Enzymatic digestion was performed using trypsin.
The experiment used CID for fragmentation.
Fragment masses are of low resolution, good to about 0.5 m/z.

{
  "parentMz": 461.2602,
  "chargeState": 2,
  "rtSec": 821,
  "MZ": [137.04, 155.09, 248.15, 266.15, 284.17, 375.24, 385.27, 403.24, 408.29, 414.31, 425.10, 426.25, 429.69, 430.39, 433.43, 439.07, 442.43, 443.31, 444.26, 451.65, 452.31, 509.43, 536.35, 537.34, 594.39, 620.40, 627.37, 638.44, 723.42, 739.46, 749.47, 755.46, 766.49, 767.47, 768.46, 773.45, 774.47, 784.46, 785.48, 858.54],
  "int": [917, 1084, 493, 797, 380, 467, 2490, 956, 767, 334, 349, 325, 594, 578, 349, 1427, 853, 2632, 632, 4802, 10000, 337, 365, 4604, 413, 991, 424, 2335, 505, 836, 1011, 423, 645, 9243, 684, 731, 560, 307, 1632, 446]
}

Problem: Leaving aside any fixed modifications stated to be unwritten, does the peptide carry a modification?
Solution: Yes, a heavy SILAC label on R1 and a heavy SILAC label on K7.

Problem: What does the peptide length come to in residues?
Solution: Number of residues: 7.

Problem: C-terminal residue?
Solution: K, that is, lysine.

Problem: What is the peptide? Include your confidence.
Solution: R[+10.0083]QLETEK[+8.0142]
Probability correct: 99%

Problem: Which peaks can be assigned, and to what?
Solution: y1 155.09, y2-H2O 266.15, y2 284.17, y3 385.27, b3 408.29, prec-H2O++ 452.31, a4 509.43, b4 537.34, b5-H2O 620.40, y5 627.37, b5 638.44, a6 739.46, b6-H2O 749.47, y6 755.46, b6 767.47, b6 13C 768.46

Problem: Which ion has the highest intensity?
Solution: m/z 452.31 corresponds to prec-H2O++, i.e. the whole peptide after loss of water.

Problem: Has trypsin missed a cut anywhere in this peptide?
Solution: None.

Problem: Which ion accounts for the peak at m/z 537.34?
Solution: That peak, m/z 537.34, is b4: the first 4 residues (RQLE), charge 1+.

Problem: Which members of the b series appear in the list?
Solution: b3, b4, b5 and b6.